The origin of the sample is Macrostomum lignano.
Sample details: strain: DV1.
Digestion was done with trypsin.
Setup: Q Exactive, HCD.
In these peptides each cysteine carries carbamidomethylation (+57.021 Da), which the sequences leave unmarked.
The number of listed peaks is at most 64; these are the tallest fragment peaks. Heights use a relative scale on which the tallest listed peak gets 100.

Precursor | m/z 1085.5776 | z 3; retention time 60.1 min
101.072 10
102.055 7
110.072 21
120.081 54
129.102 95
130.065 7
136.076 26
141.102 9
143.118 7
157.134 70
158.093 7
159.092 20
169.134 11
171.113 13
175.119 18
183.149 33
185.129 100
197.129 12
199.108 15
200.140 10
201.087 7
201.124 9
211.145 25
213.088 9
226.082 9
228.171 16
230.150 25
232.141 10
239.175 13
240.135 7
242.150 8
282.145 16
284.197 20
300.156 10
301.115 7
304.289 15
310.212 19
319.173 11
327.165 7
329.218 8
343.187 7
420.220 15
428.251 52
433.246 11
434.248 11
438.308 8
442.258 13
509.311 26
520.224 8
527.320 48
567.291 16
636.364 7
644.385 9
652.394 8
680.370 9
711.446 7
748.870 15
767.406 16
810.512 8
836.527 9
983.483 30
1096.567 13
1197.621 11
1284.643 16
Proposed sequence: LAVPTTKVPIVKFENDAFSTISESLFTSGR
Assignment confidence: very high
Other possibilities: nothing close
Mods: none | Formula: C148H236N36O46 | Monoisotopic mass: 3253.7234 Da | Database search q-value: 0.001 | Precursor neutral mass: 3253.711 Da | Order not fixed by the main ion series: L1-A2, P4-K7, P9-F18, S22-E23
Explained peaks:
101.072 10 ?
102.055 7 E immonium
110.072 21 ?
120.081 54 F immonium
129.102 95 ?
130.065 7 ?
136.076 26 ?
141.102 9 ?
143.118 7 ?
157.134 70 a2
158.093 7 y1-NH3
159.092 20 ?
169.134 11 ?
171.113 13 ?
175.119 18 y1
183.149 33 ?
185.129 100 b2
197.129 12 ?
199.108 15 ?
200.140 10 ?
201.087 7 ?
201.124 9 ?
211.145 25 ?
213.088 9 ?
226.082 9 ?
228.171 16 ?
230.150 25 ?
232.141 10 y2
239.175 13 ?
240.135 7 ?
242.150 8 ?
282.145 16 int(PTT-H2O)
284.197 20 b3
300.156 10 int(PTT)
301.115 7 int(NDA)
304.289 15 ?
310.212 19 int(VPI)
319.173 11 y3
327.165 7 ?
329.218 8 int(TKV)
343.187 7 ?
420.220 15 y4
428.251 52 int(PTTK)
433.246 11 ?
434.248 11 ?
438.308 8 int(KVPI)
442.258 13 ?
509.311 26 ?
520.224 8 ?
527.320 48 int(PTTKV)
567.291 16 y5
636.364 7 ?
644.385 9 ?
652.394 8 ?
680.370 9 y6
711.446 7 b7
748.870 15 ?
767.406 16 y7
810.512 8 b8
836.527 9 ?
983.483 30 y9
1096.567 13 y10
1197.621 11 y11
1284.643 16 y12